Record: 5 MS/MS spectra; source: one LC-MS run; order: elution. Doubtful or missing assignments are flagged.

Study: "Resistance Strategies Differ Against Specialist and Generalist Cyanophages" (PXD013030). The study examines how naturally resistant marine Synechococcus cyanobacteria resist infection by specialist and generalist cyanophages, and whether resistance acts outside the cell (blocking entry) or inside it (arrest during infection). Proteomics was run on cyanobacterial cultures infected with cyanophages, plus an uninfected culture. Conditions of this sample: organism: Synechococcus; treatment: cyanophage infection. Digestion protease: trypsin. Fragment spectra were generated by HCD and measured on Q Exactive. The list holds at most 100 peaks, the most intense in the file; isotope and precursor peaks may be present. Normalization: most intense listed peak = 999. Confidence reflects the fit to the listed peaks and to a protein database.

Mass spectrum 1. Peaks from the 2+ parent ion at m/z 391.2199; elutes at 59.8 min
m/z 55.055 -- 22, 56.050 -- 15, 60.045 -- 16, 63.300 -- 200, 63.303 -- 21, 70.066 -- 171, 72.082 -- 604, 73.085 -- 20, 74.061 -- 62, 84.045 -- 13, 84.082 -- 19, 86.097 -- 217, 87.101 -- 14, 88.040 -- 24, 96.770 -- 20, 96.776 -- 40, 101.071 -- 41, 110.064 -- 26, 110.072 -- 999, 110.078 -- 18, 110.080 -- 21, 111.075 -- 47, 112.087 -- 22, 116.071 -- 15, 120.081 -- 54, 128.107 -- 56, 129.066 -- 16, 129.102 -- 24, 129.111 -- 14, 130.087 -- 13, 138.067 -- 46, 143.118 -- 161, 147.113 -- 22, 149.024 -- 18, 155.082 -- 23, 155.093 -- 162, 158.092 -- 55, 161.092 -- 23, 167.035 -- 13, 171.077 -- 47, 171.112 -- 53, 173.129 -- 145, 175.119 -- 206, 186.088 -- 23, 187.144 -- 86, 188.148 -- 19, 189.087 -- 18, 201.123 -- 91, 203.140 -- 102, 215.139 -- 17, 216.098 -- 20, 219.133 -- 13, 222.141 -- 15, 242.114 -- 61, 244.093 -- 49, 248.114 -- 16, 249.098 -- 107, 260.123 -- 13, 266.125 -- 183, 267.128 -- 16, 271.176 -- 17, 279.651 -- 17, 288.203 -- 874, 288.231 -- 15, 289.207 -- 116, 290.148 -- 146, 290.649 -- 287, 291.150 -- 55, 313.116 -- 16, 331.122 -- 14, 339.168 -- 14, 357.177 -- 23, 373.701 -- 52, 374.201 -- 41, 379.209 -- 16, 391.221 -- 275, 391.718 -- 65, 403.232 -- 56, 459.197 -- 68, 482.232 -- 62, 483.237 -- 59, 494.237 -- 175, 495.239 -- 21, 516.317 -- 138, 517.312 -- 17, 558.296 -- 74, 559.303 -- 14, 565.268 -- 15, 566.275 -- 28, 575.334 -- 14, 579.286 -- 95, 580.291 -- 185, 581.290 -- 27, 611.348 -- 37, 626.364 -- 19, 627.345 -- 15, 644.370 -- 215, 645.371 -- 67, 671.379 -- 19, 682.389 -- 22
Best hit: HAGLDRI (0.95)
Ions assigned: 288.203 y(2); 403.232 y(3); 516.317 y(4); 644.370 y(6); 266.125 b(3); 379.209 b(4); 494.237 b(5); 271.176 y(2)-NH3; 626.364 y(6)-H2O; 627.345 y(6)-NH3; 248.114 b(3)-H2O; 391.221 parent^2; 357.177 int(AGLD); 86.097 imm L/I; 88.040 imm D; 110.072 imm H; 112.087 imm R-NH3; 87.101 imm L/I iso1; 111.075 imm H iso1; 267.128 b(3) iso1; 289.207 y(2) iso1; 391.718 parent^2 iso1; 495.239 b(5) iso1; 645.371 y(6) iso1

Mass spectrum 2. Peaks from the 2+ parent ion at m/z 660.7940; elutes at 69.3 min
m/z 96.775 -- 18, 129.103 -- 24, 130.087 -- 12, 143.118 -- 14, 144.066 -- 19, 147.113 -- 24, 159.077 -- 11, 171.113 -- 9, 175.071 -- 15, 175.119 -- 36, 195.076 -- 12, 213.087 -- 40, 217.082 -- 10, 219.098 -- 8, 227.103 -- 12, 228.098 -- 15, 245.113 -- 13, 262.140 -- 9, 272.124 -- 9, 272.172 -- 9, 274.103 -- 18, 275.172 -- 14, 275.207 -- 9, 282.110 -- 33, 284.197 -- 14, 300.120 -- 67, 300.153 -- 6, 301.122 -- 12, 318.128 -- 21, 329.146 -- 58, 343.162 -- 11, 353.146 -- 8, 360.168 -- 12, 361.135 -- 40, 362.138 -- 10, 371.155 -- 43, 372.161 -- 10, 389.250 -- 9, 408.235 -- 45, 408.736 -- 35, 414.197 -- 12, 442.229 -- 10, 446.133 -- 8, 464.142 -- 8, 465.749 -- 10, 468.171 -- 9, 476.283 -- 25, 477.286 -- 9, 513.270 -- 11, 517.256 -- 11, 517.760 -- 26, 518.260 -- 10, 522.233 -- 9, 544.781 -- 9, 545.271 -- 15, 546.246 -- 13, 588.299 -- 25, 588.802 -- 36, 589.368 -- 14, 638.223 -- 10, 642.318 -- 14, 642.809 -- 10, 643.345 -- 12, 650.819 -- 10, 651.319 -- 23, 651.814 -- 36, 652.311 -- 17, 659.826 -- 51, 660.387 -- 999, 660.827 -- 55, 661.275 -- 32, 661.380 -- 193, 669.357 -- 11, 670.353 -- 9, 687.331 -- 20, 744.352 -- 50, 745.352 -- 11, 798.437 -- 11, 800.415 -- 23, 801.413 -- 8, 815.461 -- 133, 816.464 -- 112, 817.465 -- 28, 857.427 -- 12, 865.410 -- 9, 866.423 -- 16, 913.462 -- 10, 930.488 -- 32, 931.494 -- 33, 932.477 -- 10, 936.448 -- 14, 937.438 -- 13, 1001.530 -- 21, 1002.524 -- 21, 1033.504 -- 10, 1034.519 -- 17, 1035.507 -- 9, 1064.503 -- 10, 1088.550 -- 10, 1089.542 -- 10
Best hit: TDSC[+57.0215]IGPDAE[+57.0215]AK (0.15); alternatively TDSC[+57.0215]IGPD[+57.0215]AEAK (0.10)
Same sequence; the site is what is uncertain.
Ions assigned, assuming the first: 147.113 y(1); 687.331 y(6); 744.352 y(7); 857.427 y(8); 217.082 b(2); 464.142 b(4); 129.103 y(1)-H2O; 130.087 y(1)-NH3; 446.133 b(4)-H2O; 745.352 y(7) iso1

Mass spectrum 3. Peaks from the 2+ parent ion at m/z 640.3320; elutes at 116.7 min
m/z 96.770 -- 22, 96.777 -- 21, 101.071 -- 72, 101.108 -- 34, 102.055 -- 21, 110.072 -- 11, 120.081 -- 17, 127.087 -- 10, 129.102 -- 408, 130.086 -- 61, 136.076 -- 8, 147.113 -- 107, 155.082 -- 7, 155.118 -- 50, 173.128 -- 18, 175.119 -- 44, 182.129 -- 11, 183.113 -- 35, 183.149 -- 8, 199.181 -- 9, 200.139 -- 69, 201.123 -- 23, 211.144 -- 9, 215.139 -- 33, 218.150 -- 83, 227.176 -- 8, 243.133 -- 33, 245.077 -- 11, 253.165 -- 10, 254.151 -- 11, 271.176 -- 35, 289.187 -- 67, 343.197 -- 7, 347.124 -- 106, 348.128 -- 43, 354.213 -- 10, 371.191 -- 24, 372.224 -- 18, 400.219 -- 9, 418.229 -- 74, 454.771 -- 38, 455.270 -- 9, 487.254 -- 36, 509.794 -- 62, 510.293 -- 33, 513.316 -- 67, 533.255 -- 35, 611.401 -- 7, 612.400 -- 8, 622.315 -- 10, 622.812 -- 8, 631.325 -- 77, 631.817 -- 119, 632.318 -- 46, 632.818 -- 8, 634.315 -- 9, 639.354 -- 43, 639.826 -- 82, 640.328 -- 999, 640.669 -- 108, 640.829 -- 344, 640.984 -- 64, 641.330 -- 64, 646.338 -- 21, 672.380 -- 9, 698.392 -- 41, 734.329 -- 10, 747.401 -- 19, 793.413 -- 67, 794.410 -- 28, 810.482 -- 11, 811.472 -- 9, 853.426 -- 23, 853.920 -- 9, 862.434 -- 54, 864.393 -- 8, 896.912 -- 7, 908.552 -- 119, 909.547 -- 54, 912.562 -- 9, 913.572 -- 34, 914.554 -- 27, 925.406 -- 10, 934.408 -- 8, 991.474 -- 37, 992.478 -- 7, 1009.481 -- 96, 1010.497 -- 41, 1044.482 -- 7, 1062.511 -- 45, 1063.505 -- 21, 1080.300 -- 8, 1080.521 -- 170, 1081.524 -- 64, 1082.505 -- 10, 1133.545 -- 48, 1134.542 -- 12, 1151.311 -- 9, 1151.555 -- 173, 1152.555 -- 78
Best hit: no peptide assigned

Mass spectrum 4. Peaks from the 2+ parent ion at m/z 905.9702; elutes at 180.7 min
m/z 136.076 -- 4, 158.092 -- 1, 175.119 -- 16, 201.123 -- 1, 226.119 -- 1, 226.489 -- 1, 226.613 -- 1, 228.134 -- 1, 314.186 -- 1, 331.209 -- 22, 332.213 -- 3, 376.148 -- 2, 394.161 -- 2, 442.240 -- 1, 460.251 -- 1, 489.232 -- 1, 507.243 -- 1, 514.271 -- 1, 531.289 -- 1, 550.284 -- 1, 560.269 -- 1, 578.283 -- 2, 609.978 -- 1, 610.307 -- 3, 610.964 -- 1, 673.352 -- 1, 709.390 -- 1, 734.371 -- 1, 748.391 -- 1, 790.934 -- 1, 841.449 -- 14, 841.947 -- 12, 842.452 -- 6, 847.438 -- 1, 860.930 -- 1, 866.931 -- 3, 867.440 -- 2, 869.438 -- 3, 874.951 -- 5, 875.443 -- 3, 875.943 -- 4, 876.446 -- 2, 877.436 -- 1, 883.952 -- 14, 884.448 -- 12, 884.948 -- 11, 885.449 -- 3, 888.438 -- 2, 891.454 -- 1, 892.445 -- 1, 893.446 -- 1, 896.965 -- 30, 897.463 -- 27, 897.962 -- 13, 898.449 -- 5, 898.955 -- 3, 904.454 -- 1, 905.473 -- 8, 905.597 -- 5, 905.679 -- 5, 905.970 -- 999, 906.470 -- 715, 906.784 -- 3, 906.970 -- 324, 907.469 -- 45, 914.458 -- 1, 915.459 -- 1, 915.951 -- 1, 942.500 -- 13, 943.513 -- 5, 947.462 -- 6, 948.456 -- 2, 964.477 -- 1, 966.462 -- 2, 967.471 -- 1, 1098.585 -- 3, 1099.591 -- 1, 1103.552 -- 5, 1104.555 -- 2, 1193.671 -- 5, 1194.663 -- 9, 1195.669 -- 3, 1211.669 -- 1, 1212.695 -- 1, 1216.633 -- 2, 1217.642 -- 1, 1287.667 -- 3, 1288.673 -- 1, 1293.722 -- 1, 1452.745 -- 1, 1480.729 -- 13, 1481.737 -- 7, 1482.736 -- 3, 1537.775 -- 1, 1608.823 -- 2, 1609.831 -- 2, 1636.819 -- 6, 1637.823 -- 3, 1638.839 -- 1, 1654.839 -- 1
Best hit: no peptide assigned

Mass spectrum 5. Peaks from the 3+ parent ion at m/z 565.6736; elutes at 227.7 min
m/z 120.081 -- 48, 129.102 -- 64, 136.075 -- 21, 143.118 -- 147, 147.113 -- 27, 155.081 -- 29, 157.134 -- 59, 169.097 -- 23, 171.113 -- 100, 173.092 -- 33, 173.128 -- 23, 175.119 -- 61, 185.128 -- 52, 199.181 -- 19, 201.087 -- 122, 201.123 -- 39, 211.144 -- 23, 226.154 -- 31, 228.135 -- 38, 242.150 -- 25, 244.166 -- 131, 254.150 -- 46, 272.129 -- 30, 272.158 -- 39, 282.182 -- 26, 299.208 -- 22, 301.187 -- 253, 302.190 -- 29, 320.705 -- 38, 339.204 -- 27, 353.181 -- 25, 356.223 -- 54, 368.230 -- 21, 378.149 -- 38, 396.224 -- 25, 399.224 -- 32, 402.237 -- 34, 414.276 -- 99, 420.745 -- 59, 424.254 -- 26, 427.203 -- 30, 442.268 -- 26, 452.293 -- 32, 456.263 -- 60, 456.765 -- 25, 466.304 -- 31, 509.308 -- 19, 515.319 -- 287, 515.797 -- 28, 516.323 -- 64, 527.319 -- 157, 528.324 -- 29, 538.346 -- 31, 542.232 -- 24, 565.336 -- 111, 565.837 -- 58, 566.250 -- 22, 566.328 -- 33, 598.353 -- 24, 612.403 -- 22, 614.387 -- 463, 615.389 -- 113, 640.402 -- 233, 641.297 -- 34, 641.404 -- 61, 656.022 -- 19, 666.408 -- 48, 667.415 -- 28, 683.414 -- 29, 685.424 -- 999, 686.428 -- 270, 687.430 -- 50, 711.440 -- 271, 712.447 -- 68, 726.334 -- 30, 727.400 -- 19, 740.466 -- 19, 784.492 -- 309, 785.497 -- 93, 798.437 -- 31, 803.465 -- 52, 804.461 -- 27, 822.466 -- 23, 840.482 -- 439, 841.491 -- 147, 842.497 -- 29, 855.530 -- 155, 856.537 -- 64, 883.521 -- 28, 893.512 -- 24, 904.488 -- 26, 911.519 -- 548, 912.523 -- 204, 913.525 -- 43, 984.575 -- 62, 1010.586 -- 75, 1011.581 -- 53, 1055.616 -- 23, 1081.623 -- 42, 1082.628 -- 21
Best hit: KGIDILAEAVAVTLGPK (0.99)
Ions assigned: 147.113 y(1); 244.166 y(2); 301.187 y(3); 515.319 y(5); 614.387 y(6); 685.424 y(7); 784.492 y(8); 855.530 y(9); 984.575 y(10); 1055.616 y(11); 299.208 b(3); 527.319 b(5); 640.402 b(6); 320.705 b(6)^2; 711.440 b(7); 356.223 b(7)^2; 840.482 b(8); 420.745 b(8)^2; 911.519 b(9); 456.263 b(9)^2; 1010.586 b(10); 1081.623 b(11); 129.102 y(1)-H2O; 226.154 y(2)-H2O; 169.097 b(2)-NH3; 282.182 b(3)-NH3; 396.224 b(4)-H2O; 509.308 b(5)-H2O; 822.466 b(8)-H2O; 893.512 b(9)-H2O; 612.403 a(6); 883.521 a(9); 143.118 int(GI-CO); 155.081 int(GP); 157.134 int(LA-CO); 171.113 int(GI); 173.092 int(AE-CO); 173.128 int(VT-CO); 185.128 int(LA); 201.087 int(AE); 201.123 int(VT); 242.150 int(AVA); 254.150 int(AVT-H2O); 272.158 int(AVT); 399.224 int(GIDI); 302.190 y(3) iso1; 456.765 b(9)^2 iso1; 516.323 y(5) iso1; 528.324 b(5) iso1; 615.389 y(6) iso1; 641.404 b(6) iso1; 686.428 y(7) iso1; 687.430 y(7) iso2; 712.447 b(7) iso1; 785.497 y(8) iso1; 841.491 b(8) iso1; 842.497 b(8) iso2; 856.537 y(9) iso1; 912.523 b(9) iso1; 913.525 b(9) iso2; 1011.581 b(10) iso1; 1082.628 b(11) iso1